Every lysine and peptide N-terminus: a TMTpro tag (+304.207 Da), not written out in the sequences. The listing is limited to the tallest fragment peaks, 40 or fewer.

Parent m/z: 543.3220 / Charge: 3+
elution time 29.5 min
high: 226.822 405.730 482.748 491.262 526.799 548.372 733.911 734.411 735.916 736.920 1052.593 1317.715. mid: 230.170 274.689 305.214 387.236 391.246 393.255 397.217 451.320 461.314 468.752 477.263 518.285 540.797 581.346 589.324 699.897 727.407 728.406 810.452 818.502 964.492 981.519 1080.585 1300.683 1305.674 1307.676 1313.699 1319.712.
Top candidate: RHPDGNVPK
Match confidence: very strong, 99%
Molecular formula: C59[13C]14H120N18[15N]4O19
Theoretical neutral mass: 1626.9451 Da
Matched intensity: 46%
Backbone bonds with an ion: 5 of 8
Protein's organism: Bdellovibrio bacteriovorus
Ion assignments:
ion	m/z
y_2++	274.689
tag ion	305.214
b_4-NH3++	397.217
b_4++	405.730
y_1	451.320
b_1	461.314
b_6-NH3++	482.748
b_6++	491.262
b_7++	540.797
y_2	548.372
b_2-NH3	581.346
b_8++	589.324
b_4	810.452
y_5	818.502
b_6-NH3	964.492
b_6	981.519
a_7	1052.593
b_7	1080.585

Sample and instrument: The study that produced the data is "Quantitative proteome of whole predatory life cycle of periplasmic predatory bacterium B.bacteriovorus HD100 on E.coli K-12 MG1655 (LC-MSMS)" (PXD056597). Species sampled: Bdellovibrio bacteriovorus HD100. The sample: strain: HD100 and K-12 MG1655; material: cell pellet; genotype: wild type; medium: Ca/HEPES buffer. Peptides were produced with trypsin as the protease. Instrument: Orbitrap Fusion Lumos.